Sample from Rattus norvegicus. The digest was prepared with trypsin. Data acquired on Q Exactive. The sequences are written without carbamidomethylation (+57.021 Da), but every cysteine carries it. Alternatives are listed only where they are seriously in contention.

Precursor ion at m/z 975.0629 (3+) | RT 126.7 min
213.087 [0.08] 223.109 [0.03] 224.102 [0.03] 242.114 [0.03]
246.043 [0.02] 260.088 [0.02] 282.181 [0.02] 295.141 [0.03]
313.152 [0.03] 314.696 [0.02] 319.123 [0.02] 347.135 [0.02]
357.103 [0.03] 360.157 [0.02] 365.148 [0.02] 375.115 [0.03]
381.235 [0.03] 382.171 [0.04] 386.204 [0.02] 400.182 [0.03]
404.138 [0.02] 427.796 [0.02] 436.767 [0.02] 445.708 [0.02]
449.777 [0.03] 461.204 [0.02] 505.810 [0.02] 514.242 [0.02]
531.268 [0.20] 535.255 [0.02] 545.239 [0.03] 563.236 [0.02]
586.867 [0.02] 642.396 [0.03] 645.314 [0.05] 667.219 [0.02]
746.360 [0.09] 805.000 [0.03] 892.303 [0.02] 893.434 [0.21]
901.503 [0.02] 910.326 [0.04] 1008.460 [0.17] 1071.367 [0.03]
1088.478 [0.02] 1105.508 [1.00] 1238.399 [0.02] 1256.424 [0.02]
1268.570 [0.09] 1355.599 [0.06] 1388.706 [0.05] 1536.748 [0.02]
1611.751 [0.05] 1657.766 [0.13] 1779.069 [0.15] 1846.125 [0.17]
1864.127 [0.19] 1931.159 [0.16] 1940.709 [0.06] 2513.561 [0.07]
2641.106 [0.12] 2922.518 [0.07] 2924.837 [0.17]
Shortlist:
1) DGSDYEGWCWPGSASYPDFTNPQMR 0.99
Mods: only the fixed ones | Formula: C128H171N33O43S2 | Precursor mass error: +0.6 ppm | Measured neutral mass: 2922.167 Da | Stretches of unproven order: D1-S3, Y5-E6, G7-W8, C9-W10, P11-A14, P22-R25
Explained peaks:
int(PD)	213.087
int(PGS-H2O)	224.102
int(PGS)	242.114
b3	260.088
int(TNP-H2O)	295.141
int(TNP)	313.152
b4-H2O	357.103
int(PDF)	360.157
b4	375.115
int(PGSAS)	400.182
int(GWC)	404.138
int(PDFT)	461.204
y4-NH3	514.242
y4	531.268
y5	645.314
b6	667.219
y6	746.360
b8-H2O	892.303
y7	893.434
b8	910.326
y8	1008.460
y9-NH3	1088.478
y9	1105.508
b10	1256.424
y10	1268.570
y11	1355.599